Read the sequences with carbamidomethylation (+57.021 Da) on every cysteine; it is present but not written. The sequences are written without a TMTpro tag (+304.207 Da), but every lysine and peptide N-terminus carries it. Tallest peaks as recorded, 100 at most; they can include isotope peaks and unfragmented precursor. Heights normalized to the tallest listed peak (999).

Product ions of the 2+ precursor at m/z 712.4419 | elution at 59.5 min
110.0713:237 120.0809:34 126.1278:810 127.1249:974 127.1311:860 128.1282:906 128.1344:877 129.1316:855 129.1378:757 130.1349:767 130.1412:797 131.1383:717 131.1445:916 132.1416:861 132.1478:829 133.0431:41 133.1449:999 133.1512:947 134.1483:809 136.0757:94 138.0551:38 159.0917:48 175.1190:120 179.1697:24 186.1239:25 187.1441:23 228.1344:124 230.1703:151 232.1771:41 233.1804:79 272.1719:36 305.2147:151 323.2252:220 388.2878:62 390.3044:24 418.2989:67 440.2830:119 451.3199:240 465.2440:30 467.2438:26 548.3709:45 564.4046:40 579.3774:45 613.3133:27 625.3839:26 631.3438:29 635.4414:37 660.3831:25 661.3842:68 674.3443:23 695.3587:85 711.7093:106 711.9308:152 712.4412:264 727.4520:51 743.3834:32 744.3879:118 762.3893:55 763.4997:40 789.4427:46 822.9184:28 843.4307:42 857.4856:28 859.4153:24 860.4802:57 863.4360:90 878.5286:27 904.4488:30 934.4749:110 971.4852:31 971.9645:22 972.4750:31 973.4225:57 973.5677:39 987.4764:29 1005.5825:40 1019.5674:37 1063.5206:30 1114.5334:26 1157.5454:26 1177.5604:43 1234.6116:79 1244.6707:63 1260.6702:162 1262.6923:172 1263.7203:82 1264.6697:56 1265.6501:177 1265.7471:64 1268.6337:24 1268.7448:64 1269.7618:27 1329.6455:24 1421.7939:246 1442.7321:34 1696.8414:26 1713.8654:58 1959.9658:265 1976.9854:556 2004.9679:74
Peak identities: 451.3199 y1 +K; 564.4046 y2 +L; 635.4414 y3 +A; 763.4997 y4 +Q; 878.5286 y5 +D; 418.2989 b1 +L; 661.3842 b3 +QD; 789.4427 b4 +Q; 860.4802 b5 +A; 973.5677 b6 +L; 390.3044 a1; 712.4412 precursor++; 305.2147 tag ion; 126.1278 reporter ion; 127.1249 reporter ion; 127.1311 reporter ion; 128.1282 reporter ion; 128.1344 reporter ion; 129.1316 reporter ion; 129.1378 reporter ion; 130.1349 reporter ion; 130.1412 reporter ion; 131.1383 reporter ion; 131.1445 reporter ion; 132.1416 reporter ion; 132.1478 reporter ion; 133.1449 reporter ion; 133.1512 reporter ion; 134.1483 reporter ion
Suggested sequence: LQDQALK
Confidence in the match: 90%
Mods: only the fixed ones | Elemental formula: C51[13C]14H112N12[15N]4O18 | Monoisotopic mass: 1422.8692 Da | Precursor error: +0.1 ppm | Explained intensity: 73% | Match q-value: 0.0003 | Neutral mass: 1422.869 Da | Residues whose order the peaks leave open: none

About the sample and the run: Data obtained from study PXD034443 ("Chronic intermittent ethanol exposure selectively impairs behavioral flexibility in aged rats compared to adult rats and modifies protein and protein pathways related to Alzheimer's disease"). Origin (species): Rattus norvegicus. Conditions of this sample: material: hippocampus; time: young adult (8 weeks old at start); tmt mix: ethanol gavage and water gavage rats; fraction: 5. Proteins were digested with trypsin. Spectra from Q Exactive HF.